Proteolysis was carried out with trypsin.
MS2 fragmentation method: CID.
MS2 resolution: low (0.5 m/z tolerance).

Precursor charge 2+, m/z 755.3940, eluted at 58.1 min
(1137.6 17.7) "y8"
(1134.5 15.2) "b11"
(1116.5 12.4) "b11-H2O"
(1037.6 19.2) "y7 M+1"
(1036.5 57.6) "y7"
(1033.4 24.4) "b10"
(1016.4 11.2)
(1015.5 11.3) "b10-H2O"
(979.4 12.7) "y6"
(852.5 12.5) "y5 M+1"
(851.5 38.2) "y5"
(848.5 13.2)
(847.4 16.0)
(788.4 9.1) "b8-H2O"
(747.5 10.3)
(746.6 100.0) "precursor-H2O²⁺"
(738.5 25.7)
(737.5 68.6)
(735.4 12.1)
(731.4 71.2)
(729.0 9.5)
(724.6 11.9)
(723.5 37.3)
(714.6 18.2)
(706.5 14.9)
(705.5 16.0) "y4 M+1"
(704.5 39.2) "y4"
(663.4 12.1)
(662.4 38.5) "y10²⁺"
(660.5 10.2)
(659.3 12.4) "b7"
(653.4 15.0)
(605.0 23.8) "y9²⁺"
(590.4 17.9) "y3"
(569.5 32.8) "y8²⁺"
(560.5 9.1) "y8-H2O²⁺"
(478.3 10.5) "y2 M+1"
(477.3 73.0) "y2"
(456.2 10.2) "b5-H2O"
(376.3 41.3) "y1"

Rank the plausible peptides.
VSDATGQM[Oxidation]NLTK[TMT6plex] (99%)

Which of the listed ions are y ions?
y1, y2, y3, y4, y5, y6, y7, y8, y9 and y10.

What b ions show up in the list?
b7, b10 and b11.

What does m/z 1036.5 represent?
Peak at m/z 1036.5, assigned y7: the last 7 residues (GQMNLTK), charge 1+.